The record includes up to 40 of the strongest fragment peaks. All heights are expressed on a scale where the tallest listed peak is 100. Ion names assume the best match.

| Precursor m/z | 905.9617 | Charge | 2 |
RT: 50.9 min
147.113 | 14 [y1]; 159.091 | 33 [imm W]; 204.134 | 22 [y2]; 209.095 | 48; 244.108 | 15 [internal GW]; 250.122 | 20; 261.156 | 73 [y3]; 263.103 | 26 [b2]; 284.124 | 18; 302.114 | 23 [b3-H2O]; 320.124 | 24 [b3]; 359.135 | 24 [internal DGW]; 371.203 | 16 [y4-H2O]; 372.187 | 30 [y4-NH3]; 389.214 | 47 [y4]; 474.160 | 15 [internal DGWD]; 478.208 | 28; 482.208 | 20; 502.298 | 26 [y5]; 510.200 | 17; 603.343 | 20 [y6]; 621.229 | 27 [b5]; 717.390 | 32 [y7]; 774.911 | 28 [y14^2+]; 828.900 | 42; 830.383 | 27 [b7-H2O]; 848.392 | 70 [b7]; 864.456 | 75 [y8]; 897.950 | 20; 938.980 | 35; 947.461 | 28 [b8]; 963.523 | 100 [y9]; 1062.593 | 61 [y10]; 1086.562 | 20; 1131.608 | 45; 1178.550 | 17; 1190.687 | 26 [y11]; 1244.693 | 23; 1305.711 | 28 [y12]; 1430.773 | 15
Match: FDGWDKVVFNTLQGGK (confidence 99%)
Elemental formula: C84H123N21O24
Monoisotopic mass: 1809.9050 Da
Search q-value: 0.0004
Protein's organism: Homo sapiens
Precursor neutral mass: 1809.909 Da

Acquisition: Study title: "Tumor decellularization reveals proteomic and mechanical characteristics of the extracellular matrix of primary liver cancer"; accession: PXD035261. The sample derives from Homo sapiens. For digestion, trypsin was used. Instrument: Orbitrap Fusion Lumos; fragmentation: HCD.